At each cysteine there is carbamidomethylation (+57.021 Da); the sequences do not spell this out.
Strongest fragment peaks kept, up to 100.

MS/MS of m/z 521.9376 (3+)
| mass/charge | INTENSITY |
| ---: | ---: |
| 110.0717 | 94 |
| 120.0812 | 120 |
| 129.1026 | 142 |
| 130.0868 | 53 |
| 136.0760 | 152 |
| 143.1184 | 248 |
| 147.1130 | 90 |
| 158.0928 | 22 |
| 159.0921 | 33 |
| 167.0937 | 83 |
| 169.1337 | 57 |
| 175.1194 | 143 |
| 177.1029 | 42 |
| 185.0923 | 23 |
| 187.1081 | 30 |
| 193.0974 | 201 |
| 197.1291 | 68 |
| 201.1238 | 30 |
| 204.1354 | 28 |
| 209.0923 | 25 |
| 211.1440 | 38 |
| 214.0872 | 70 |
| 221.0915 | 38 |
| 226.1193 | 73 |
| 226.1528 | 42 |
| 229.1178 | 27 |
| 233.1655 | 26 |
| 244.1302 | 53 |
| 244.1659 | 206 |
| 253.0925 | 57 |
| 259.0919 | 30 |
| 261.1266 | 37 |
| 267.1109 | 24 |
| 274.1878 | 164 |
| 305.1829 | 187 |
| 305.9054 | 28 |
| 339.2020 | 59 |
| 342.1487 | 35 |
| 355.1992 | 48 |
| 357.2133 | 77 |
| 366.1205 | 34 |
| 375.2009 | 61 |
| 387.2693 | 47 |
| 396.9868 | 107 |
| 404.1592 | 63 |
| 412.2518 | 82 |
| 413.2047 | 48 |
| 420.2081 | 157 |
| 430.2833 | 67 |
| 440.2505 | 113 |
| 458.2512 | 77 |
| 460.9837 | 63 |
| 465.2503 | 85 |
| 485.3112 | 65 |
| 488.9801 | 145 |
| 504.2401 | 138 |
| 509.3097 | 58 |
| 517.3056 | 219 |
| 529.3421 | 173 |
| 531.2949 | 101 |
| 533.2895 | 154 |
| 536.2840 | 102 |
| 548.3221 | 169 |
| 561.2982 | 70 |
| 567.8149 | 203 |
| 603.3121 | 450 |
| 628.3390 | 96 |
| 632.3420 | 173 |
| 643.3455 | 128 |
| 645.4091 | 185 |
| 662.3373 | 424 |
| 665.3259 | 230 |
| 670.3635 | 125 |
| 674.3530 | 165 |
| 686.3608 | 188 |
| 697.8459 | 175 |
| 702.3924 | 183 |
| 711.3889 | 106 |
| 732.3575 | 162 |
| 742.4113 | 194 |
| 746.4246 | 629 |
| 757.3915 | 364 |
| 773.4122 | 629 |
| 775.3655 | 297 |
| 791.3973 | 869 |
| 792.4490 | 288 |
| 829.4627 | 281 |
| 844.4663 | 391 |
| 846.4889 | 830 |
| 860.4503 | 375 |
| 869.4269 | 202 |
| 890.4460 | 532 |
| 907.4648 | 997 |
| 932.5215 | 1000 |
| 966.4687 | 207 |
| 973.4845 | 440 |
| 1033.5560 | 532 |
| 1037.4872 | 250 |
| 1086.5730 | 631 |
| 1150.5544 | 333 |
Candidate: GIDKLM(+15.99)VEELDGTK (prob. 99%)
Molecular formula: C66H114N16O25S | Matched intensity: 24% | Cleavages seen: 9 of 13 | From protein: Enolase 2 (ENO2, Q9BPL7) | Organism: Toxoplasma gondii | Precursor neutral mass: 1562.791 Da | Order not shown by the fragments: G1-K4, G12-T13
Peak identities: 147.1130 -> y1, 305.1829 -> y3, 420.2081 -> y4, 533.2895 -> y5, 662.3373 -> y6, 890.4460 -> y8, 1037.4872 -> y9, 1150.5544 -> y10, 674.3530 -> b6, 773.4122 -> b7, 129.1026 -> y1-H2O, 130.0868 -> y1-NH3, 973.4845 -> y9-CH4SO, 1086.5730 -> y10-CH4SO, 509.3097 -> b5-H2O, 143.1184 -> a2

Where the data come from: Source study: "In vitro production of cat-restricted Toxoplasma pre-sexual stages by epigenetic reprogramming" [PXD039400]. The study's record names Homo sapiens and Toxoplasma gondii RH. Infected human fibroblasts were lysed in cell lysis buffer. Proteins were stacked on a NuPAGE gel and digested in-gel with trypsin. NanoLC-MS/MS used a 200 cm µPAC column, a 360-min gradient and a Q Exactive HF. Experimental condition: strain: RH AP2XII-1 mAID / AP2XI-2 mAID; material: infected human foreskin fibroblast cells; genotype: AP2XII-1 and AP2XI-2 conditional double knockdown (auxin-inducible degron); treatment: indole-3-acetic acid (AP2 depletion); time: 48 h; medium: DMEM with 10% fetal bovine serum. Peptides were produced with trypsin as the protease. Instrument used: Q Exactive HF.